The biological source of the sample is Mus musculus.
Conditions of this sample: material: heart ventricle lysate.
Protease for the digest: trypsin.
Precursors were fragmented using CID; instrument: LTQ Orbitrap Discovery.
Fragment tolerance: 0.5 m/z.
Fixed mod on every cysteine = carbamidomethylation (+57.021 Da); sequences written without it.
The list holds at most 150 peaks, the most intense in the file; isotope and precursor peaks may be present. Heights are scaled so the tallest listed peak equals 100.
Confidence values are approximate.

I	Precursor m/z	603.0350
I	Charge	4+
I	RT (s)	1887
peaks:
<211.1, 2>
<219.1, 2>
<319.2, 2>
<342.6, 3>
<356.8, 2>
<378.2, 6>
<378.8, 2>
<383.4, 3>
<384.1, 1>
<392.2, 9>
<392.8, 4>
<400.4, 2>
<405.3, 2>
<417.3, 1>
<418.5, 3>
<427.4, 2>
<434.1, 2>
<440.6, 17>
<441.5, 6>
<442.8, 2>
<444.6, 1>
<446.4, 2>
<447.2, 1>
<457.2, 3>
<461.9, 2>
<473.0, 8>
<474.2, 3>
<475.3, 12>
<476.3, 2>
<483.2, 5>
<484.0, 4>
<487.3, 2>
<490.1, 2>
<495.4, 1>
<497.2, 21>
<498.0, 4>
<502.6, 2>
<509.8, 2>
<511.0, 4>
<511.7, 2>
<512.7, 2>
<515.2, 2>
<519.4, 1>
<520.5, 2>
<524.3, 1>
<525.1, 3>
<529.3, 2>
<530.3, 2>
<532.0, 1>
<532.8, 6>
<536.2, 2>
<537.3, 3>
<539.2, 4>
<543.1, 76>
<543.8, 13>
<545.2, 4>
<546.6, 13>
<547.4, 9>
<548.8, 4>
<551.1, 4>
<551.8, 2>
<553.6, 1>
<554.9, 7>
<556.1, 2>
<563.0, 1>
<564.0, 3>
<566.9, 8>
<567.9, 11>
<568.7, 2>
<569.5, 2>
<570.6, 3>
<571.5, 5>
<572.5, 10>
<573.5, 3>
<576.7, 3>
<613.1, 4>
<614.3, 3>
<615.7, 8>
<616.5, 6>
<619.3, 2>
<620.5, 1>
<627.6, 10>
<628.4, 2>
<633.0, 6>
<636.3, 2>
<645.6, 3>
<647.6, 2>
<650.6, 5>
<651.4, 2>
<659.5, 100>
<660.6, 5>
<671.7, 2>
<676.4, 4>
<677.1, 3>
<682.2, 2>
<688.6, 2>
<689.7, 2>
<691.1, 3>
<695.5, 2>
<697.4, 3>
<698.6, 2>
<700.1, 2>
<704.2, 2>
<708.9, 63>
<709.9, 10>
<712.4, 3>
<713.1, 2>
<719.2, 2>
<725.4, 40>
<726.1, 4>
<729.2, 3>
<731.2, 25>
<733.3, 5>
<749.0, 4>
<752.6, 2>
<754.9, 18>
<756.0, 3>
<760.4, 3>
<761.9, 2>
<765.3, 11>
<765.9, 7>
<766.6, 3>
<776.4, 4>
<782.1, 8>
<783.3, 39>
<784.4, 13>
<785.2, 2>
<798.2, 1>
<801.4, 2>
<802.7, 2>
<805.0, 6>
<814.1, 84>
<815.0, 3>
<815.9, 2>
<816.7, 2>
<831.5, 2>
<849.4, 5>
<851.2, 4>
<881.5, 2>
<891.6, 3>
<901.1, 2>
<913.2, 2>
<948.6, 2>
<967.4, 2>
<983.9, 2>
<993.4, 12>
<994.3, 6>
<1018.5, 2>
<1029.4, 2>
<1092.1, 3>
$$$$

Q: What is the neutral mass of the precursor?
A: 2408.111 Da, found by subtracting 1.00728 from the m/z and multiplying the difference by 4.

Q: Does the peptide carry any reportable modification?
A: Yes, the peptide carries oxidation on M13 and oxidation on M19.

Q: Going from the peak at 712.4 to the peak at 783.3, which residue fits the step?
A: gap=70.9; residue=alanine (A); residue mass=71.0

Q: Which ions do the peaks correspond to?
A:
- 881.5: y7
- 572.5: y9++
- 659.5: y11++
- 708.9: y12++
- 473.0: y12+++
- 814.1: y14++
- 543.1: y14+++
- 566.9: y15+++
- 731.2: y19+++
- 754.9: y20+++
- 219.1: b2
- 712.4: b6
- 783.3: b7
- 392.2: b7++
- 993.4: b9
- 497.2: b9++
- 546.6: b10++
- 784.4: b7 M+1
- 994.3: b9 M+1

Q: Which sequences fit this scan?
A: FAQEHVAPLVSSM(+15.99)DENSKM(+15.99)EK
Confidence: 99%

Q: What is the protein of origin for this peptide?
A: Short/branched chain specific acyl-CoA dehydrogenase, mitochondrial (Acadsb, Q9DBL1), residues 71 to 91.

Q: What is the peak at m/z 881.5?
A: Identity of m/z 881.5: y7 - the last 7 residues (ENSKMEK), charge 1+.

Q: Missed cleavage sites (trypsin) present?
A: The peptide has 1, after K18.

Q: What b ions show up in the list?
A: b2, b6, b7, b9 and b10.